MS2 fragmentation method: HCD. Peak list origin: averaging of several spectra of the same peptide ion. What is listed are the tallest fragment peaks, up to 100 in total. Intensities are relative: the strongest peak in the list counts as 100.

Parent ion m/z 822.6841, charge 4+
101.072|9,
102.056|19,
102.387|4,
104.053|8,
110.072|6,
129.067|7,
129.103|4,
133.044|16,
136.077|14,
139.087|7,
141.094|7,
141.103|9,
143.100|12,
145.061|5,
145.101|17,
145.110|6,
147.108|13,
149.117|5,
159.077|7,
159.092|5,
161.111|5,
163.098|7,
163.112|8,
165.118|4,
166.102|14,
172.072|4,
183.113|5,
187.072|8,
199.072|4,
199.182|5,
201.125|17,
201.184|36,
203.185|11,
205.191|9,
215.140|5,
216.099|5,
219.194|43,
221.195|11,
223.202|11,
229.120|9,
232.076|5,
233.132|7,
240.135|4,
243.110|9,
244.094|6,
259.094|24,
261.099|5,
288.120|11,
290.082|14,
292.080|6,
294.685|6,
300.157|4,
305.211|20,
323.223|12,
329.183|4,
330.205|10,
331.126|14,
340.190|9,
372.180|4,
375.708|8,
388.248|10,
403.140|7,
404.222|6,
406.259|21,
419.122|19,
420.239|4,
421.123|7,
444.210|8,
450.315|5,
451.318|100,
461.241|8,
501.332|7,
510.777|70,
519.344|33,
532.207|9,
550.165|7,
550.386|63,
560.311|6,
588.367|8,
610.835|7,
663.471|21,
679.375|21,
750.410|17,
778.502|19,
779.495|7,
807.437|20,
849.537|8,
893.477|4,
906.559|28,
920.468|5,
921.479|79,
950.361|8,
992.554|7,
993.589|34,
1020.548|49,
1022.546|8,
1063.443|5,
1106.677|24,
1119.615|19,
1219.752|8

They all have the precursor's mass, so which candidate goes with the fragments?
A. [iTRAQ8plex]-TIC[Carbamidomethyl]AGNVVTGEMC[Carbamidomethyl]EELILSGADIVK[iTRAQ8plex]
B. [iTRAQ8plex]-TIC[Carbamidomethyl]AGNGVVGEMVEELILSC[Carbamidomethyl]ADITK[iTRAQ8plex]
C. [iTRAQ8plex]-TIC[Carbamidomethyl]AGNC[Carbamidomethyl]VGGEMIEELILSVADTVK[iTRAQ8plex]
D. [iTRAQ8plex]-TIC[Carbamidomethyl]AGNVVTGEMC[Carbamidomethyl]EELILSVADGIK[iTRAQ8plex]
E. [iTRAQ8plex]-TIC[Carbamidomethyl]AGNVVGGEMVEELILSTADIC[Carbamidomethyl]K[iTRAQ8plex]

A
Matched fragment ions of the b and y series: 17 for A, 7 for B, 8 for C, 13 for D and 10 for E.

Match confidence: secure
Labelled peaks: 101.072 = internal AG-CO; 102.056 = imm. E; 104.053 = imm. M; 129.067 = internal AG; 133.044 = imm. C(cam); 145.061 = internal SG; 159.077 = internal TG; 172.072 = internal GN; 183.113 = internal VT-H2O; 187.072 = internal GE; 201.125 = internal VT; 216.099 = internal SGA; 229.120 = internal DI; 232.076 = internal C[Carbamidomethyl]A; 243.110 = internal AGN; 244.094 = internal GAD; 259.094 = internal EE; 288.120 = internal TGE; 290.082 = internal C[Carbamidomethyl]E; 292.080 = internal MC[Carbamidomethyl]; 300.157 = internal ADI; 305.211 = intact tag; 329.183 = internal LSGA; 331.126 = internal SGAD; 372.180 = internal EEL; 403.140 = internal C[Carbamidomethyl]AGN; 406.259 = b1; 419.122 = internal C[Carbamidomethyl]EE; 421.123 = internal EMC[Carbamidomethyl]; 451.318 = y1; 501.332 = b2-H2O; 519.344 = b2; 532.207 = internal C[Carbamidomethyl]EEL; 550.165 = internal EMC[Carbamidomethyl]E; 550.386 = y2; 663.471 = y3; 679.375 = b3; 750.410 = b4; 778.502 = y4; 779.495 = y4 iso1; 807.437 = b5; 849.537 = y5; 893.477 = a6; 906.559 = y6; 921.479 = b6; 992.554 = a7; 993.589 = y7; 1020.548 = b7; 1106.677 = y8; 1119.615 = b8; 1219.752 = y9